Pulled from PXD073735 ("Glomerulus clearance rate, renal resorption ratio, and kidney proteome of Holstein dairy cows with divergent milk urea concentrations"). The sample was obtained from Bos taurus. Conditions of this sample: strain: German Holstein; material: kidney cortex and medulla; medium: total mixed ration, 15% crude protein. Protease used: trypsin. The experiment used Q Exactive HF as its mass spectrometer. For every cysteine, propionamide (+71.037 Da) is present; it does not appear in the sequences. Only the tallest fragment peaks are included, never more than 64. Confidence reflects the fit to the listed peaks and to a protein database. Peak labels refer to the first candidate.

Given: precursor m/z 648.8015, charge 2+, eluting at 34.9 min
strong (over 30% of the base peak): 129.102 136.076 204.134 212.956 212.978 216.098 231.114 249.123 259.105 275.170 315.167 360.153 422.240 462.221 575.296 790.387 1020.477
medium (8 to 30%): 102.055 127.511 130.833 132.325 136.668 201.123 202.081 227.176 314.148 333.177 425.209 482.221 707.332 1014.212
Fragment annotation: 102.055 (a1); 129.102 (y1-H2O); 204.134 (y2); 216.098 (int(SQ)); 249.123 (a2); 259.105 (b2-H2O); 315.167 (y3-H2O); 333.177 (y3); 360.153 (b3-H2O); 462.221 (y4); 575.296 (y5); 790.387 (y7); 1020.477 (y9)
ID: EFTESQLQ[Deamidated]EGK
Chance of being right: 0.99
Modified residues: deamidation on Q8 | Precursor error: +0.2 ppm | Matched intensity: 51% | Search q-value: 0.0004 | Protein match: Transgelin (TAGLN, Q9TS87) | Position in protein: 162-172 | Species: Bos taurus